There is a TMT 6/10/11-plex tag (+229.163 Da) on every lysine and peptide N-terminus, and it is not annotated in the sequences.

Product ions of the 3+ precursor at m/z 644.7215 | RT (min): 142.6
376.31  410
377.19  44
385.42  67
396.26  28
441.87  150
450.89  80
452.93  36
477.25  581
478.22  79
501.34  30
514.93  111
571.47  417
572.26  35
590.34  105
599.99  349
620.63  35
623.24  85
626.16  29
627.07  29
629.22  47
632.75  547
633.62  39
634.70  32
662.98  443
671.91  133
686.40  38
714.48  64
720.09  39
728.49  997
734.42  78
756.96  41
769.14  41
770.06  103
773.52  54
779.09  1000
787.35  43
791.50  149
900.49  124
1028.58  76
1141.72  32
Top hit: TAVGQTIQIGSGITK, probability 0.99
Chemical formula: C79[13C]8H152N20[15N]2O26
Calculated monoisotopic mass: 1931.1457 Da
Explained intensity: 84%
Precursor neutral mass: 1931.143 Da
Order not fixed by the main ion series: T1-V3, G4-Q5, S11-G12
Fragment matches:
y1 376.31
y1 isotope 377.19
y6 2+ 396.26
b7-H2O 2+ 441.87
b7 2+ 450.89
y7 2+ 452.93
y2 477.25
y2 isotope 478.22
b3 501.34
b8 2+ 514.93
b9 2+ 571.47
y3 590.34
b10 2+ 599.99
b12-H2O 2+ 662.98
b12 2+ 671.91
b5 686.40
b13 2+ 728.49
y5 734.42
y13-H2O 2+ 756.96
b14-H2O 2+ 770.06
y6-H2O 773.52
b14 2+ 779.09
b6 787.35
y6 791.50
b7 900.49
b8 1028.58
b9 1141.72

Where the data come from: The digestion used trypsin. Tandem mass spectra were obtained on Orbitrap Fusion Lumos by means of CID fragmentation. Low-resolution MS/MS; allow 0.5 m/z on fragment masses.